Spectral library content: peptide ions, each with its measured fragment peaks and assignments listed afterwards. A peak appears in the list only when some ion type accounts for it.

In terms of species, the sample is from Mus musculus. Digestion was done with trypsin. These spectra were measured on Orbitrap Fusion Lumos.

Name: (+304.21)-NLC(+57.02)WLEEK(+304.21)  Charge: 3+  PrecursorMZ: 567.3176
102.055 17 E immonium;
159.092 100 W immonium;
305.217 34 cleaved tag;
419.258 41 b1;
433.312 11 y1-H2O;
451.320 80 y1;
532.346 30 b2;
562.352 9 y2-H2O;
580.367 24 y2;
664.378 22 a3;
691.406 12 y3-H2O;
692.374 56 b3;
709.404 26 y3;
878.458 14 b4
Est. probability: 0.99

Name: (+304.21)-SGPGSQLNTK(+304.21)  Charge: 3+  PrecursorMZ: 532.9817
101.072 37 Q immonium;
305.216 44 cleaved tag;
392.248 24 b1;
431.261 13 b2-H2O;
449.270 100 b2;
451.321 74 y1;
603.344 79 b4;
648.403 14 y3-H2O;
666.413 32 y3;
672.370 49 b5-H2O;
690.382 37 b5;
818.440 45 b6
Est. probability: 0.99

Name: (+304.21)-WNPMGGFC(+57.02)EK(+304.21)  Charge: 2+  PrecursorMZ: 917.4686
120.082 18 F immonium;
305.215 59 cleaved tag;
451.320 60 y1;
463.301 51 a1;
491.295 70 b1;
577.350 27 a2;
580.368 22 y2;
605.339 100 b2;
702.395 13 b3;
740.399 26 y3;
833.435 16 b4;
890.445 17 b5;
944.469 16 y5;
1001.505 50 y6;
1229.596 66 y8;
1343.664 15 y9
Est. probability: 0.99